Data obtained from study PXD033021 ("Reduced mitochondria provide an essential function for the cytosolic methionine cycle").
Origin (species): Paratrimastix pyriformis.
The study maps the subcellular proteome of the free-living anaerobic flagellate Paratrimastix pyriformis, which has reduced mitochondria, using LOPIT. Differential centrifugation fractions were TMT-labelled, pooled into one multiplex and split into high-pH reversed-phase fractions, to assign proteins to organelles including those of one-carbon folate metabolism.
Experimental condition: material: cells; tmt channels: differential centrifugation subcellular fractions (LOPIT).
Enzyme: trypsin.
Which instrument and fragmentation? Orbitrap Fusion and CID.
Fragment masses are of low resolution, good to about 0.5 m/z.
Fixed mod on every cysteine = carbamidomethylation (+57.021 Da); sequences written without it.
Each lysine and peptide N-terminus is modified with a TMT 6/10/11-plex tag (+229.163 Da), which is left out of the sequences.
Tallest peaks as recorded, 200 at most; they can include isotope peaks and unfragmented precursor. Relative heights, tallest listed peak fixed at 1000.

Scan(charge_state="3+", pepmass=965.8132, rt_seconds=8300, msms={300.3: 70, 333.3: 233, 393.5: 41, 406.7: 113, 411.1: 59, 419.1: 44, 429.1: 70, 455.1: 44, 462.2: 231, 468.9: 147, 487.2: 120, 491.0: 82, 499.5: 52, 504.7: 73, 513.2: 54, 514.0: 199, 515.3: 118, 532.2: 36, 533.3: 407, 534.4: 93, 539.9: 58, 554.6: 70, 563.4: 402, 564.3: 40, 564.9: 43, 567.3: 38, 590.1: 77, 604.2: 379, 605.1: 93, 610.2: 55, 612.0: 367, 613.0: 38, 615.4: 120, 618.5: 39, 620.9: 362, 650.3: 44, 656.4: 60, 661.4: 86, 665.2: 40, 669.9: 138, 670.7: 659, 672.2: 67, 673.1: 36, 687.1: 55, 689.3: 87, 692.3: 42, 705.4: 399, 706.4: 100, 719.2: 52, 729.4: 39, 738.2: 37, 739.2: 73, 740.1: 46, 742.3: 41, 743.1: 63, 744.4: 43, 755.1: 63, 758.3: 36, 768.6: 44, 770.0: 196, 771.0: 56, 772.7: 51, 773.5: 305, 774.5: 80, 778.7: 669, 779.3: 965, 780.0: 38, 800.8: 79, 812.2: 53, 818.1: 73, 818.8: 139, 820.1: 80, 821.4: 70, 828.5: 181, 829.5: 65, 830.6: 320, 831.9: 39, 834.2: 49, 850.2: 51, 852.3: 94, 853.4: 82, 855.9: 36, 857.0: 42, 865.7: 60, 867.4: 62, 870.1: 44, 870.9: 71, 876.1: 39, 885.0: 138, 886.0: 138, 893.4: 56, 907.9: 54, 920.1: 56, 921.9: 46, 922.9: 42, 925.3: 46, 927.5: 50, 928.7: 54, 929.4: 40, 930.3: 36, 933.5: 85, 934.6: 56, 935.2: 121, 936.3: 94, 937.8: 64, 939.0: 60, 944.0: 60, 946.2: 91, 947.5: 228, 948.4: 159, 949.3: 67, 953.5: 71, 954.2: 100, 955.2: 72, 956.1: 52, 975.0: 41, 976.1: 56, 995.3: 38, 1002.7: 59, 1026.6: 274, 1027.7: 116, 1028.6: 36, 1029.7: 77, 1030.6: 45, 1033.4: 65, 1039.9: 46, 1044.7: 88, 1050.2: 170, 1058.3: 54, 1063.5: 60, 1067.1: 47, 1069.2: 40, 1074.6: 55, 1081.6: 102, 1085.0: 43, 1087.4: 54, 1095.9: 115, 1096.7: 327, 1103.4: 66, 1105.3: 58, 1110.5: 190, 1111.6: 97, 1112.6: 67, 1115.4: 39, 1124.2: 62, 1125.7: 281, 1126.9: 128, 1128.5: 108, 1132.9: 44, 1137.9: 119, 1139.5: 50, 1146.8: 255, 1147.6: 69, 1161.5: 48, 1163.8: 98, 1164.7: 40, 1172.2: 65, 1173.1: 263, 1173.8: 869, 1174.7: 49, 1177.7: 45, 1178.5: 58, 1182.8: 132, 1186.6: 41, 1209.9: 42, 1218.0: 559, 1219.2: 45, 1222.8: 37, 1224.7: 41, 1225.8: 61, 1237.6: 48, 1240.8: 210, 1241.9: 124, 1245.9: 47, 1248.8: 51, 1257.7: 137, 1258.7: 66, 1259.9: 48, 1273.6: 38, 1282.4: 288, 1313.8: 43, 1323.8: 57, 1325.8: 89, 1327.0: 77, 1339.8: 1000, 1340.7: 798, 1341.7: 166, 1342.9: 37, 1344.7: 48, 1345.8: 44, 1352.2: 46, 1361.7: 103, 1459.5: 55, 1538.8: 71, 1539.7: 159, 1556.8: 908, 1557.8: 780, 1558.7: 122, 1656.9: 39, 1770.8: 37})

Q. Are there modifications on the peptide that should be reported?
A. Negative.

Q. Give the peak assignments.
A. 333.3 y3+, 462.2 y4+, 533.3 y5+, 604.2 y6+, 705.4 y7+, 947.5 y9+, 1110.5 y10+, 1257.7 y11+, 1344.7 y12+, 1556.8 y14+, 779.3 y14++, 828.5 y15++, 487.2 b2+, 615.4 b3+, 773.5 b5+, 830.6 b6+, 927.5 b7+, 1026.6 b8+, 514.0 b8++, 1125.7 b9+, 563.4 b9++, 1240.8 b10+, 620.9 b10++, 1339.8 b11+, 1146.8 b19++, 1218.0 b21++, 1282.4 b22++, 1325.8 b23++, 515.3 y5-H2O+, 1539.7 y14-NH3+, 770.0 y14-H2O++, 534.4 y5+ isotope, 605.1 y6+ isotope, 706.4 y7+ isotope, 774.5 b5+ isotope, 948.4 y9+ isotope, 1027.7 b8+ isotope, 1111.6 y10+ isotope, 1126.9 b9+ isotope, 1241.9 b10+ isotope, 1258.7 y11+ isotope, 1340.7 b11+ isotope, 1345.8 y12+ isotope, 1557.8 y14+ isotope

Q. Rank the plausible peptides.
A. EQQGTGPVVDVPDSFYELTAAESAR
Est. probability: 99%

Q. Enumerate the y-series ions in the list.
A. y3, y4, y5, y6, y7, y9, y10, y11, y12, y14 and y15.